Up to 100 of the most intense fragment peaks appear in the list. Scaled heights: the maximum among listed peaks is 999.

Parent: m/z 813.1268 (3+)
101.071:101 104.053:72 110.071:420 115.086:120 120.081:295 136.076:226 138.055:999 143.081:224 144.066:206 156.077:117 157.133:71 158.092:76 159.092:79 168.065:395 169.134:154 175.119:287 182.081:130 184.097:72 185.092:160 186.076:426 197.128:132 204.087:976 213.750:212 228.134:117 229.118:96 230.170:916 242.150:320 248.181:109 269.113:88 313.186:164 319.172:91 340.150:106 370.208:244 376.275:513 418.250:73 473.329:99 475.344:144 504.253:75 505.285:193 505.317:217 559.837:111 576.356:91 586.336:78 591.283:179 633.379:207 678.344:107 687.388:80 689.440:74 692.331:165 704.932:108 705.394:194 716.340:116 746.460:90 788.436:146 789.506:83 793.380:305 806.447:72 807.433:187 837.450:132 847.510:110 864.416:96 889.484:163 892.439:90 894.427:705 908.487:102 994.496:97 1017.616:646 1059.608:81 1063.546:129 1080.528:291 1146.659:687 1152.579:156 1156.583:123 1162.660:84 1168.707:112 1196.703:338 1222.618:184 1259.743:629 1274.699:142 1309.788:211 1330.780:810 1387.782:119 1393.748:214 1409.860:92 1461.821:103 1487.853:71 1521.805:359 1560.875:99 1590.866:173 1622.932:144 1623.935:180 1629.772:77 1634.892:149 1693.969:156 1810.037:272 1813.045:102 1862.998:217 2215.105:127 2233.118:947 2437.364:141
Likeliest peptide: (tmt)-K(tmt)AMLDELAMETLQEK(tmt)
Probability correct: 0.99
Modifications: a TMT 6/10/11-plex tag on the N-terminus, a TMT 6/10/11-plex tag on K1 and a TMT 6/10/11-plex tag on K15 | Error: +0.4 ppm | Intensity explained: 26% | Protein's organism: Homo sapiens | Measured neutral mass: 2436.359 Da | Order not shown by the fragments: K1-M3, L4-D5
Assigned peaks:
101.07 Q immonium
104.05 M immonium
230.17 tag ion
376.28 y_1
505.32 y_2
633.38 y_3
746.46 y_4
789.51 b_3
837.45 b_11-H2O²⁺
847.51 y_5
1017.62 b_5
1146.66 b_6
1259.74 b_7
1330.78 b_8
1461.82 b_9
1590.87 b_10
2437.36 p

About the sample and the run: Sample: Homo sapiens. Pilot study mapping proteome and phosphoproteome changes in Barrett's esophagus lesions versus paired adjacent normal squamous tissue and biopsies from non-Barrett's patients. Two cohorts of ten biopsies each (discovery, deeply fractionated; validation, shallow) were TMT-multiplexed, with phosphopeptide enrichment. Experimental condition: material: esophageal biopsy; multiplexed: Barrett's esophagus, paired adjacent normal and non-Barrett's control biopsies. Proteins were subjected to digestion with trypsin. Analysis was carried out on Q Exactive HF-X. Fragment peaks have been charge-reduced to 1+ wherever their charge could be determined.